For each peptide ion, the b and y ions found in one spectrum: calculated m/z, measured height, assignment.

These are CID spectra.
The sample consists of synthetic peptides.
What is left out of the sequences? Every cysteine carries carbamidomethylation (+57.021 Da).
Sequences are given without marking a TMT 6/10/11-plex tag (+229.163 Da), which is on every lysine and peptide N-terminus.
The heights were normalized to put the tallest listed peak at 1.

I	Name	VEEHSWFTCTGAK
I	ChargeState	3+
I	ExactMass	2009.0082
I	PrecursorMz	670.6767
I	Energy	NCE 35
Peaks
303.195 0.020 y4(2+), 329.239 0.010 b1, 362.695 0.150 b4(2+)
376.276 0.440 y1, 383.210 0.050 y5(2+), 406.211 0.290 b5(2+)
433.734 0.030 y6(2+), 447.313 0.310 y2, 458.281 0.100 b2
499.251 0.410 b6(2+), 504.334 1.000 y3, 507.268 0.040 y7(2+)
572.785 0.610 b7(2+), 587.324 0.120 b3, 600.308 0.120 y8(2+)
605.382 0.810 y4, 623.309 0.470 b8(2+), 643.824 0.110 y9(2+)
703.324 0.310 b9(2+), 712.353 0.030 y10(2+), 724.383 0.280 b4
753.848 0.260 b10(2+), 765.413 0.560 y5, 776.874 0.120 y11(2+)
782.359 0.290 b11(2+), 811.415 0.240 b5, 817.877 0.420 b12(2+)
841.396 0.050 y12(2+), 866.460 0.670 y6, 997.494 0.090 b6
1013.529 0.280 y7, 1144.562 0.080 b7, 1199.608 0.050 y8
1245.610 0.020 b8
//

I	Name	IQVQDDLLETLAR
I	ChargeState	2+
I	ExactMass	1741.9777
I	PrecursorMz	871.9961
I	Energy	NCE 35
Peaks
343.254 0.250 b1, 359.240 0.030 y3, 460.288 0.270 y4
471.313 0.440 b2, 570.381 0.220 b3, 587.309 0.020 y10(2+)
589.330 0.070 y5, 698.440 0.160 b4, 702.414 0.080 y6
813.467 0.710 b5, 815.499 1.000 y7, 928.494 0.930 b6
930.525 0.770 y8, 1041.578 0.350 b7, 1045.552 0.180 y9
1154.662 0.190 b8, 1173.611 0.270 y10, 1272.679 0.300 y11
1283.704 0.240 b9, 1384.752 0.150 b10, 1400.738 0.300 y12
1497.836 0.030 b11, 1568.873 0.100 b12
//

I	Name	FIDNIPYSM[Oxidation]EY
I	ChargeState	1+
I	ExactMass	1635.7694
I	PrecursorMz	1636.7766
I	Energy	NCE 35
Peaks
490.323 0.020 b2, 605.350 0.360 b3, 719.393 0.420 b4
805.307 0.150 y6, 832.477 1.000 b5, 918.391 0.010 y7
929.529 0.030 b6, 1032.434 0.010 y8, 1092.593 0.120 b7
1179.625 0.120 b8, 1326.660 0.050 b9, 1455.703 0.150 b10
//

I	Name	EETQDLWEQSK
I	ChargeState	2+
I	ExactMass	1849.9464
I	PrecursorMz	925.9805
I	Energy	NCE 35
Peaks
359.213 0.100 b1, 376.276 0.100 y1, 463.308 0.140 y2
488.255 0.160 b2, 589.303 0.080 b3, 591.366 0.240 y3
717.362 0.100 b4, 720.409 0.250 y4, 832.389 1.000 b5
906.488 0.270 y5, 945.473 0.250 b6, 1019.572 0.680 y6
1131.552 0.180 b7, 1134.599 0.150 y7, 1260.595 0.250 b8
1262.658 0.090 y8, 1363.706 0.160 y9, 1388.653 0.110 b9
1475.685 0.070 b10, 1492.748 0.100 y10
//

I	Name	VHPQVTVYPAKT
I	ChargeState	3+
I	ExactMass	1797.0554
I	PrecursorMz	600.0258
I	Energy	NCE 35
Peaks
323.210 0.140 y4(2+), 329.239 0.020 b1, 346.208 0.100 b4(2+)
395.742 0.100 b5(2+), 404.742 0.120 y5(2+), 446.266 0.160 b6(2+)
454.276 0.020 y6(2+), 466.298 0.180 b2, 477.323 0.040 y2
495.800 0.580 b7(2+), 548.361 0.080 y3, 554.334 0.080 y8(2+)
563.350 0.170 b3, 577.332 1.000 b8(2+), 618.363 0.010 y9(2+)
625.858 0.030 b9(2+), 645.413 0.740 y4, 661.377 0.030 b10(2+)
666.890 0.220 y10(2+), 691.409 0.040 b4, 735.419 0.020 y11(2+)
790.477 0.040 b5, 808.477 0.470 y5, 891.525 0.020 b6
907.545 0.050 y6, 990.593 0.060 b7, 1008.593 0.050 y7
1107.661 0.020 y8, 1153.657 0.050 b8
//

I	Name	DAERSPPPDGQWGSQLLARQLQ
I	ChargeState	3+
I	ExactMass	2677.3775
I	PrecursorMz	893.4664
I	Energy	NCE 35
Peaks
345.197 0.040 b1, 351.193 0.030 b4(2+), 394.709 0.040 b5(2+)
416.234 0.020 b2, 491.761 0.030 b7(2+), 544.320 0.030 y4
545.277 0.050 b3, 597.801 1.000 b9(2+), 615.357 0.050 y5
626.312 0.020 b10(2+), 650.362 0.020 y11(2+), 690.341 0.080 b11(2+)
701.378 0.030 b4, 728.441 0.060 y6, 742.902 0.010 y13(2+)
783.381 0.060 b12(2+), 788.410 0.040 b5, 811.892 0.030 b13(2+)
841.525 0.050 y7, 855.408 0.040 b14(2+), 897.468 0.020 y16(2+)
919.437 0.070 b15(2+), 945.995 0.110 y17(2+), 969.584 0.020 y8
975.979 0.080 b16(2+), 1032.521 0.080 b17(2+), 1056.616 0.030 y9
1067.561 0.070 y19(2+), 1113.637 0.090 y10, 1132.083 0.010 y20(2+)
1146.090 0.010 b19(2+), 1167.601 0.090 y21(2+), 1194.595 0.040 b9
1210.119 0.010 b20(2+), 1251.617 0.010 b10, 1266.661 0.040 b21(2+)
1299.717 0.030 y11, 1379.675 0.020 b11, 1484.797 0.290 y13
1890.982 0.010 y17
//

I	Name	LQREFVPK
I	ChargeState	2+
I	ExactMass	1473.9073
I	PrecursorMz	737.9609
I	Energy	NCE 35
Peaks
343.254 0.060 b1, 376.276 0.320 y1, 378.732 0.010 b4(2+)
452.266 0.020 b5(2+), 471.313 0.040 b2, 473.328 1.000 y2
501.800 0.040 b6(2+), 502.808 0.020 y6(2+), 550.327 0.040 b7(2+)
566.837 0.020 y7(2+), 572.397 0.050 y3, 627.414 0.090 b3
719.465 0.120 y4, 756.457 0.060 b4, 848.508 0.090 y5
903.525 0.110 b5, 1002.593 0.610 b6, 1004.609 0.050 y6
1099.646 0.070 b7, 1132.668 0.030 y7
//

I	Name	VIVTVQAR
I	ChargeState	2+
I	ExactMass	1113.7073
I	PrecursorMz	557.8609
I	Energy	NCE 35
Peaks
175.119 0.120 y1, 246.156 0.020 y2, 329.239 0.540 b1
374.215 0.030 y3, 442.323 0.350 b2, 473.283 0.060 y4
541.391 0.280 b3, 574.331 0.200 y5, 642.439 0.370 b4
673.399 0.420 y6, 741.507 0.220 b5, 786.483 1.000 y7
869.566 0.270 b6, 940.603 0.160 b7
//